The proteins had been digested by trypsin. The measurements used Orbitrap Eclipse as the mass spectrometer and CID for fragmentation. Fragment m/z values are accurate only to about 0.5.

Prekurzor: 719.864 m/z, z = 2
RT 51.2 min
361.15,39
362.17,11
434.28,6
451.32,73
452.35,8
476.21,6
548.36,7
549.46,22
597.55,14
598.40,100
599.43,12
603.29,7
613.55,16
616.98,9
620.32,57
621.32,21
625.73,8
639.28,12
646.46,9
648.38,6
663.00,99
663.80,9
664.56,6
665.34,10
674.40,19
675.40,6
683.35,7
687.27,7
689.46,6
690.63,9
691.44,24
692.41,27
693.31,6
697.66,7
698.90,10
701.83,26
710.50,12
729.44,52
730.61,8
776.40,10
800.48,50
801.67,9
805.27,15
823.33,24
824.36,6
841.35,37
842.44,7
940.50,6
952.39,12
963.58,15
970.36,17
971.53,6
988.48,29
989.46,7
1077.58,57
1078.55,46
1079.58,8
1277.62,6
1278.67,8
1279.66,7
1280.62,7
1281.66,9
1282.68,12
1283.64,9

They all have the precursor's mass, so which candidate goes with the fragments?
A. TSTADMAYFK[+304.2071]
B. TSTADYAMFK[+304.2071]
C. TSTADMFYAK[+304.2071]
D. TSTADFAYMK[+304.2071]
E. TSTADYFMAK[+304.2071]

Selected: B, TSTADYAMFK[+304.2071]. The b and y ions that match come to 9 for A, 13 for B, 7 for C, 7 for D and 9 for E.

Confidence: high, 99%
Peak assignments: 451.32 y1+ | 598.40 y2+ | 729.44 y3+ | 800.48 y4+ | 963.58 y5+ | 1078.55 y6+ | 361.15 b4+ | 476.21 b5+ | 639.28 b6+ | 841.35 b8+ | 988.48 b9+ | 434.28 y1-NH3+ | 616.98 y8-H2O++ | 823.33 b8-H2O+ | 970.36 b9-H2O+ | 362.17 b4+ 13C | 452.35 y1+ 13C | 599.43 y2+ 13C | 730.61 y3+ 13C | 801.67 y4+ 13C | 842.44 b8+ 13C | 971.53 b9-H2O+ 13C | 989.46 b9+ 13C | 1079.58 y6+ 13C